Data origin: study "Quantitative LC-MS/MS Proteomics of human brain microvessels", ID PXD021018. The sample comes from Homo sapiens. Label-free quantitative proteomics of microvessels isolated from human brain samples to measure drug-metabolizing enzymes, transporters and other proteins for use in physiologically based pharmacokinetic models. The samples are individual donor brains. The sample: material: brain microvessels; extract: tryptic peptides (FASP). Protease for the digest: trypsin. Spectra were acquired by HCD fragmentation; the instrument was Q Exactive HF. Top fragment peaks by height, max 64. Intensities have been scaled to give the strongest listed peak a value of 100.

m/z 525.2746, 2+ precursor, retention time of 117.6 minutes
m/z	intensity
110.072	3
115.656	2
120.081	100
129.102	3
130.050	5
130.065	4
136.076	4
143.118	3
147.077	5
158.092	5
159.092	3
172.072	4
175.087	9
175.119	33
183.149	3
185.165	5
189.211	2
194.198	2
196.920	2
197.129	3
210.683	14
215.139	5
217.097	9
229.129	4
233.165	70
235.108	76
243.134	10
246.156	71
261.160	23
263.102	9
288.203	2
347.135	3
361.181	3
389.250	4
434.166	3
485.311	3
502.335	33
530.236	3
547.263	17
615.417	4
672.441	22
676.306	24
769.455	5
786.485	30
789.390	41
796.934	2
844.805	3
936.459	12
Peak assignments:
ion	m/z
y1	175.119
y2	246.156
y3	361.181
y4	547.263
y5	676.306
y6	789.390
y7	936.459
b2	261.160
y1-17	158.092
y2-17	229.129
y4-17	530.236
a2	233.165
int(LE-28)	215.139
int(LE)	243.134
Imm-F	120.081
Imm-W	159.092
Proposed peptide: LFLEWDAR, 0.99
Error: +0.4 ppm
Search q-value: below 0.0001
Protein: NADH dehydrogenase [ubiquinone] 1 alpha subcomplex subunit 9, mitochondrial (NDUFA9, Q16795)
Protein positions: 104-111
Measured neutral mass: 1048.535 Da
Peptide ends: one end was not made by the enzyme